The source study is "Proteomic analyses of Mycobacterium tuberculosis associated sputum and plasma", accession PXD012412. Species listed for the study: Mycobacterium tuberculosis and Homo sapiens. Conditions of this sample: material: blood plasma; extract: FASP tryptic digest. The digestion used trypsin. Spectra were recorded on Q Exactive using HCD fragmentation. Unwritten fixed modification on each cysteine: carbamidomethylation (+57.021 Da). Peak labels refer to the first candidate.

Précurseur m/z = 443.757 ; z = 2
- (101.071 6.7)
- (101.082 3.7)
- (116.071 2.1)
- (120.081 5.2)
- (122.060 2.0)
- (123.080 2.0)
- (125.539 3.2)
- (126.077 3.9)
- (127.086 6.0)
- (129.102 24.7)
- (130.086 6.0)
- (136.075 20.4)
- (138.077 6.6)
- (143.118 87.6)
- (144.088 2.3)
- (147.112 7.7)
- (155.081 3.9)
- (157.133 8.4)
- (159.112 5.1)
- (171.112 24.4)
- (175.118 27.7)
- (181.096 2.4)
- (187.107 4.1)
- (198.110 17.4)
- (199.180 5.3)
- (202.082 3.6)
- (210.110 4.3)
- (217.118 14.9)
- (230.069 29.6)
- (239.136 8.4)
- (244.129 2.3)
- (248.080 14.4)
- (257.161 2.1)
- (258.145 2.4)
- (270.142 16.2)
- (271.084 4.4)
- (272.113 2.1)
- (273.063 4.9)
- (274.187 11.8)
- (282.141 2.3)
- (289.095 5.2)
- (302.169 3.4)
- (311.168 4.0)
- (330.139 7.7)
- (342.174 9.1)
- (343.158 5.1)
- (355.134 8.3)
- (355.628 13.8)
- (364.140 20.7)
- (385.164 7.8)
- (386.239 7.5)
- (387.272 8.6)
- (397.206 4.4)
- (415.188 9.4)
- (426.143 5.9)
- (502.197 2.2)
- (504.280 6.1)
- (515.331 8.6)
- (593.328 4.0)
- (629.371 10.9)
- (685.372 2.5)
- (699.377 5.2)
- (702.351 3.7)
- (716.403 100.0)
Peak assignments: y1+ +R (175.118), y2+ +V (274.187), y3+ +I (387.272), y4+ +Q (515.331), y5+ +N (629.371), y6+ +S (716.403), b2+ +AV (171.112), b3+ +S (258.145), y2-NH3+ (257.161), y6-NH3+ (699.377), a2+ (143.118), internal VS-CO (159.112), internal VS (187.107), internal SN (202.082), internal SNQ (330.139), immonium Q (101.071)
First choice: AVSNQIVR, probability 99%
Mods: none
Formula: C37H67N13O12
Theoretical neutral mass: 885.5032 Da
Matched intensity: 47%
Bonds covered: 6 of 7
From protein: Eosinophil peroxidase (EPX, P11678)
Species: Homo sapiens